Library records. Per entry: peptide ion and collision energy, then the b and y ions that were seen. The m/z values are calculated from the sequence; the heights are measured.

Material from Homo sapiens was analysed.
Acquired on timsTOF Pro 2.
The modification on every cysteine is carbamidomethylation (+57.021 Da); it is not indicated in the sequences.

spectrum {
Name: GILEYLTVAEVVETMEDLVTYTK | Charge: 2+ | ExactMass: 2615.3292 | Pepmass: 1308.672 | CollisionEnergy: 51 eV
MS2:
411.22 ... 0.10 y3
413.24 ... 0.23 b4
512.27 ... 1.00 y4
611.34 ... 0.12 y5
689.39 ... 0.26 b6
889.50 ... 0.53 b8
968.49 ... 0.59 y8
1089.58 ... 0.10 b10
1099.53 ... 0.30 y9
1200.58 ... 0.29 y10
1329.62 ... 0.27 y11
1656.80 ... 0.27 y14
}

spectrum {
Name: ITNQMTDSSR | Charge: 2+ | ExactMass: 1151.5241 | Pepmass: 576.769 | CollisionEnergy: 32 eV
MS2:
464.21 ... 0.16 y4
565.26 ... 0.15 y5
696.30 ... 0.68 y6
824.36 ... 0.13 y7
938.40 ... 0.15 y8
1039.45 ... 1.00 y9
}

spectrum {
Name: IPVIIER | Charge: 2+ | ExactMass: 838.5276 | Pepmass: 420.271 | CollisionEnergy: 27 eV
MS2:
304.16 ... 0.12 y2
310.21 ... 0.25 b3
417.25 ... 0.25 y3
423.30 ... 0.34 b4
530.33 ... 0.97 y4
629.40 ... 1.00 y5
726.45 ... 0.33 y6
}

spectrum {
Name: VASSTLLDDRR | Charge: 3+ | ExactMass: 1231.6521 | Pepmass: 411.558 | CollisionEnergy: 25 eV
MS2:
331.22 ... 0.47 y2
337.68 ... 0.40 y5^2
444.75 ... 0.51 y7^2
446.25 ... 0.22 y3
488.26 ... 0.17 y8^2
531.78 ... 1.00 y9^2
561.27 ... 0.36 y4
567.30 ... 0.60 y10^2
674.36 ... 0.06 y5
787.44 ... 0.27 y6
}

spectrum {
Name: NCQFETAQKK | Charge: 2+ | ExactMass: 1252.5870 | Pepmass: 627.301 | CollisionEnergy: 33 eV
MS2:
275.08 ... 0.52 b2
275.21 ... 0.48 y2
403.14 ... 0.52 b3
403.27 ... 0.19 y3
474.30 ... 0.62 y4
550.21 ... 0.52 b4
575.35 ... 0.63 y5
679.25 ... 0.46 b5
704.39 ... 0.87 y6
851.46 ... 1.00 y7
979.52 ... 0.88 y8
}

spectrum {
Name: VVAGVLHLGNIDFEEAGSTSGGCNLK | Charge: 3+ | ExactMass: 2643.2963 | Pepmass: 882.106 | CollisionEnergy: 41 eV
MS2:
327.20 ... 0.47 b4
374.24 ... 0.53 y3
426.27 ... 0.43 b5
480.78 ... 0.36 b10^2
534.27 ... 0.44 y4
539.36 ... 0.38 b6
591.29 ... 0.64 y5
594.84 ... 0.31 b12^2
648.31 ... 0.28 y6
668.37 ... 0.60 b13^2
676.41 ... 0.12 b7
732.90 ... 0.56 b14^2
735.35 ... 0.62 y7
789.50 ... 0.12 b8
797.42 ... 1.00 b15^2
836.39 ... 0.48 y8
923.43 ... 0.95 y9
960.56 ... 0.47 b10
980.45 ... 0.85 y10
1051.48 ... 0.36 y11
1053.48 ... 0.32 y20^2
1073.65 ... 0.12 b11
1180.53 ... 0.26 y12
1188.67 ... 0.38 b12
1223.59 ... 0.41 y24^2
1249.60 ... 0.28 b25^2
1309.57 ... 0.27 y13
1335.74 ... 0.14 b13
1464.78 ... 0.12 b14
}

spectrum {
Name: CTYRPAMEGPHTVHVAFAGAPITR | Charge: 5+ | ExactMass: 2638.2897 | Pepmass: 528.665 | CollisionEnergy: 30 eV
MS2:
276.17 ... 0.75 y2
389.25 ... 0.22 y3
486.30 ... 0.71 y4
614.36 ... 1.00 y6
650.78 ... 0.47 b11^2
685.40 ... 0.41 y7
701.31 ... 0.39 b12^2
750.84 ... 0.44 b13^2
1009.42 ... 0.20 b8
}

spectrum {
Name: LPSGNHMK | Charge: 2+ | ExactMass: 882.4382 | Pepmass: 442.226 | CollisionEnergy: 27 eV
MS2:
278.15 ... 0.11 y2
298.18 ... 0.09 b3
355.20 ... 0.02 b4
415.21 ... 0.48 y3
469.24 ... 0.12 b5
529.26 ... 0.25 y4
586.28 ... 0.25 y5
606.30 ... 0.12 b6
673.31 ... 1.00 y6
737.34 ... 0.03 b7
770.36 ... 0.32 y7
}

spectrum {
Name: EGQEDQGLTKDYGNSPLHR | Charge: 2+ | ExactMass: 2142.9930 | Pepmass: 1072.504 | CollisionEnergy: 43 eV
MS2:
522.31 ... 0.38 y4
744.28 ... 1.00 b7
780.41 ... 0.80 y7
857.36 ... 0.40 b8
1058.50 ... 0.44 y9
1585.81 ... 0.42 y14
}